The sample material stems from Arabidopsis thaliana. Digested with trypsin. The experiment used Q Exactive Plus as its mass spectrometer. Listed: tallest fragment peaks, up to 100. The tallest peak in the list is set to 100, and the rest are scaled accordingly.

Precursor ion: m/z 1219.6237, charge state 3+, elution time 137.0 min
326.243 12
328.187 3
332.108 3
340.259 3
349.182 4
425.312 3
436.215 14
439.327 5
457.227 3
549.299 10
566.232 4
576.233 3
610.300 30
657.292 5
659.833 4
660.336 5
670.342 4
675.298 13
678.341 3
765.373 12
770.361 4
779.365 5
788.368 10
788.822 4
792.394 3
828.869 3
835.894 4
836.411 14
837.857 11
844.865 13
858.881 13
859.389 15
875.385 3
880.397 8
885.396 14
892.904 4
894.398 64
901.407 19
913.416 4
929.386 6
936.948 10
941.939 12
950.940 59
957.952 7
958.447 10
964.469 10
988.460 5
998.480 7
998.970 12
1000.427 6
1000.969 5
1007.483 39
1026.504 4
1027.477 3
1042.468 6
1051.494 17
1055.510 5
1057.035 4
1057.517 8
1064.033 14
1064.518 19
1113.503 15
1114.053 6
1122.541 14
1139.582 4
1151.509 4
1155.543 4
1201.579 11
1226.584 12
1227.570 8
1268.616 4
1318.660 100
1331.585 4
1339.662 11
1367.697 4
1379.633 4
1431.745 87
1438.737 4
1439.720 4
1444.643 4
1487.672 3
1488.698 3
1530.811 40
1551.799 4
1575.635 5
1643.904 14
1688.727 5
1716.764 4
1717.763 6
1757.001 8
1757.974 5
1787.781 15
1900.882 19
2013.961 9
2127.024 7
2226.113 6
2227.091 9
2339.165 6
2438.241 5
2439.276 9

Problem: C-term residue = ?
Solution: Arginine, i.e. R.

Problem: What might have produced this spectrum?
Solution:
1) IVDESMIAEYAQHNDAILLVIVPASQASEISSSR - firm

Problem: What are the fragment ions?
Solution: 326.243 int. LLV | 328.187 b3 | 332.108 int. DES | 340.259 int. ILL | 349.182 y3 | 425.312 int. LVIV | 436.215 y4 | 439.327 int. ILLV | 457.227 b4 | 549.299 y5 | 610.300 y12++ | 657.292 b6-H2O | 659.833 y13++ | 660.336 y6-H2O | 675.298 b6 | 678.341 y6 | 765.373 y7 | 836.411 y8 | 858.881 b15++ | 859.389 b15++ 13C | 885.396 b16-H2O++ | 894.398 b16++ | 941.939 b17-H2O++ | 950.940 b17++ | 964.469 y9 | 988.460 b9 | 998.480 b18-H2O++ | 998.970 b18-NH3++ | 1007.483 b18++ | 1051.494 y10 | 1055.510 b19-NH3++ | 1064.033 b19++ | 1122.541 y11 | 1201.579 y12-H2O | 1318.660 y13 | 1431.745 y14 | 1487.672 b13 | 1530.811 y15 | 1643.904 y16 | 1716.764 b15 | 1717.763 b15 13C | 1787.781 b16 | 1900.882 b17 | 2013.961 b18 | 2127.024 b19 | 2226.113 b20 | 2438.241 b22

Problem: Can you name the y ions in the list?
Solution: y3, y4, y5, y6, y7, y8, y9, y10, y11, y12, y13, y14, y15 and y16.

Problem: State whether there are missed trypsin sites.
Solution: None.